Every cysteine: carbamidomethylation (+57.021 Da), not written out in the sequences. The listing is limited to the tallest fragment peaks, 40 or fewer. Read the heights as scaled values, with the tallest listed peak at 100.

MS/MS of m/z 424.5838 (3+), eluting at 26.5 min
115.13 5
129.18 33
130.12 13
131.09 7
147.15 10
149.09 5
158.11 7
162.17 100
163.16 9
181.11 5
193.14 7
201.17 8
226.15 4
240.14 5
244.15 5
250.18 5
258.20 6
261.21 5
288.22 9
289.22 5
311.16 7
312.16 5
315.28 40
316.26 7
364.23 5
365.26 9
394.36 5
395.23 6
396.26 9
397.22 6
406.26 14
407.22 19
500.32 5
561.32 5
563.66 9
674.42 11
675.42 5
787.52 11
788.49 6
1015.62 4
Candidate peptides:
1. KQDILLREEK | 0.99
PTMs: none; Formula: C55H98N16O18; Theoretical neutral mass: 1270.7245 Da; Mass error: +4.0 ppm; Intensity explained: 25%; Bonds covered: 5 of 9; Protein's organism: Trypanosoma brucei; Neutral mass: 1270.730 Da; Order not shown by the fragments: K1-Q2, D3-I4, R7-E9
Fragment annotation: y1-H2O or b2^2+ at 129.18 | y1 at 147.15 | b2-NH3 at 240.14 | y2-H2O at 258.20 | y6^2+ at 394.36 | y4 at 561.32 | b9^2+ or y9-H2O^2+ at 563.66 | y5 at 674.42 | y5 13C at 675.42 | y6 at 787.52 | y6 13C at 788.49 | y8 at 1015.62

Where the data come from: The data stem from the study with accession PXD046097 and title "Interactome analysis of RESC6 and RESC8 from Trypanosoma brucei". Derived from Trypanosoma brucei. Sample details: strain: procyclic form 29-13; material: mitochondrial extract; extract: streptavidin pulldown of biotinylated proteins; genotype: RESC6-TurboID, RESC14 RNAi. Peptides were produced with trypsin as the protease. Setup: Orbitrap Fusion Lumos, HCD. Fragment masses are of low resolution, good to about 0.5 m/z.